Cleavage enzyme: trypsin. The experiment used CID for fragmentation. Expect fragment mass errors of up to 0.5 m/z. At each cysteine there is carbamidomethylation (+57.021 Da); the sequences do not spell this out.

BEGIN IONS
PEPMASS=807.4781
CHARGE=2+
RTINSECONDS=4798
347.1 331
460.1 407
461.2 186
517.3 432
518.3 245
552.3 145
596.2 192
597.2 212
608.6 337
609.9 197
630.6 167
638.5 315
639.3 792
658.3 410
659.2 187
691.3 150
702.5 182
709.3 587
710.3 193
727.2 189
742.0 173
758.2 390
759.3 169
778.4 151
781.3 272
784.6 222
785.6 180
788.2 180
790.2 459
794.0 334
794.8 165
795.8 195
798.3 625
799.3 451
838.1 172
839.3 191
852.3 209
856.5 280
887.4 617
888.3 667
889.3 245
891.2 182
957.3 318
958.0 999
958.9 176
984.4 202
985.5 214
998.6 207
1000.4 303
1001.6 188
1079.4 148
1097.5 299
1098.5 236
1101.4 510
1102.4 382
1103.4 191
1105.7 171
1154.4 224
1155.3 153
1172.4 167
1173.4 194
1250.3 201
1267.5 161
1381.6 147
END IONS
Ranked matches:
  AGLSLATIEQLGLLSK	secure, 99%
PTMs: none
Elemental formula: C72H128N18O23
Cleavages seen: 9 of 15
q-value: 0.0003
Residues the ladder does not order: A1-L5, L14-K16
Interpreted peaks: y3 (347.1) | y4 (460.1) | y5 (517.3) | b7-18 (596.2) | b8-18 (709.3) | b8-18 13C (710.3) | b8 (727.2) | y7 (758.2) | y7 13C (759.3) | prec-18^2+ (798.3) | b9 (856.5) | y8 (887.4) | b10 (984.4) | y9 (1000.4) | b11-18 (1079.4) | b11 (1097.5) | b11 13C (1098.5) | y10 (1101.4) | y10 13C (1102.4) | b12 (1154.4) | b12 13C (1155.3) | y11 (1172.4) | b13 (1267.5)